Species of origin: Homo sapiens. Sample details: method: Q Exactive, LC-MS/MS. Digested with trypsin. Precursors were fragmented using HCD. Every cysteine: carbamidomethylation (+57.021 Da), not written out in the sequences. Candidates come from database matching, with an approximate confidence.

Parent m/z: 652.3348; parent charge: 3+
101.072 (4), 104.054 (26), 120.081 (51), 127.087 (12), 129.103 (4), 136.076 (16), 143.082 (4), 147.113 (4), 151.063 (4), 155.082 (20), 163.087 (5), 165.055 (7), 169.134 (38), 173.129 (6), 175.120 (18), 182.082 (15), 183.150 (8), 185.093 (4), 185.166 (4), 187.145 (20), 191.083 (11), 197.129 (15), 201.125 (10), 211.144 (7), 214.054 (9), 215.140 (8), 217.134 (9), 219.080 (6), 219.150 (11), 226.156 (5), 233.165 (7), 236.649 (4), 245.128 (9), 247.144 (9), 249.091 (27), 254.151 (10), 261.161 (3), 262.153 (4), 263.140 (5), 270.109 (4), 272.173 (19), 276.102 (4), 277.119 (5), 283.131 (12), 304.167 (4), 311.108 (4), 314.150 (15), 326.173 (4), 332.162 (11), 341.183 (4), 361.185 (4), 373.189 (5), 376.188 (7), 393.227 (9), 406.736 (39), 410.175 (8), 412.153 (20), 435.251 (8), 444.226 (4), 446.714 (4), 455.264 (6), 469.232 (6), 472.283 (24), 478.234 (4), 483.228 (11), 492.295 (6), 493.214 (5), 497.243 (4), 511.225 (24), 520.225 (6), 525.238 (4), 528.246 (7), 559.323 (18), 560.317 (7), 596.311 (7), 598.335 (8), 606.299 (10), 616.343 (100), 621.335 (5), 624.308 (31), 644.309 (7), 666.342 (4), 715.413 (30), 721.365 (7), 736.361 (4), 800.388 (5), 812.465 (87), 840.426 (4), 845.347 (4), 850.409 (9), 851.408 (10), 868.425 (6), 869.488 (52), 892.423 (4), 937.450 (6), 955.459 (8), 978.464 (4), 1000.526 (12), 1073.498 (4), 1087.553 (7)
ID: TM[Oxidation]YVLPFSMGPVGSPLSR [99%]
Mods: oxidation on M2; Elemental formula: C88H139N21O25S2; Theoretical neutral mass: 1953.9692 Da; Precursor mass error: +6.8 ppm; Bonds covered: 15 of 17; Protein: Phosphoenolpyruvate carboxykinase [GTP], mitochondrial (PCK2, Q16822); Location: 156-173; Taxon: Homo sapiens; Stretches of unproven order: T1-M2, P15-L16
Identified fragments: 104.054: imm(M) | 120.081: imm(F) | 127.087: GP-CO internal | 136.076: imm(Y) | 155.082: GP internal | 169.134: PV-CO internal | 173.129: LS-CO internal | 175.120: y1 | 183.150: LP-CO internal | 185.093: b2-CH4SO | 197.129: PV internal | 201.125: LS internal | 211.144: LP internal | 219.080: SM internal | 236.649: y4 2+ | 245.128: y2-NH3 | 249.091: b2 | 254.151: GPV internal | 262.153: y2 | 263.140: YV internal | 276.102: SMG internal | 311.108: M[Oxidation]Y internal | 314.150: PFS-H2O internal | 332.162: PFS internal | 341.183: PVGS internal | 406.736: y8 2+ | 410.175: M[Oxidation]YV internal | 412.153: b3 | 435.251: y9 2+ | 455.264: y4-NH3 | 472.283: y4 | 483.228: a4 | 493.214: b4-H2O | 511.225: b4 | 520.225: PFSMG internal | 559.323: y5 | 596.311: a5 | 598.335: y6-H2O | 606.299: b5-H2O | 616.343: y6 | 624.308: b5 | 666.342: y13 2+ | 715.413: y7 | 721.365: b6 | 812.465: y8 | 850.409: b7-H2O | 868.425: b7 | 869.488: y9 | 937.450: b8-H2O | 955.459: b8 | 1000.526: y10 | 1087.553: y11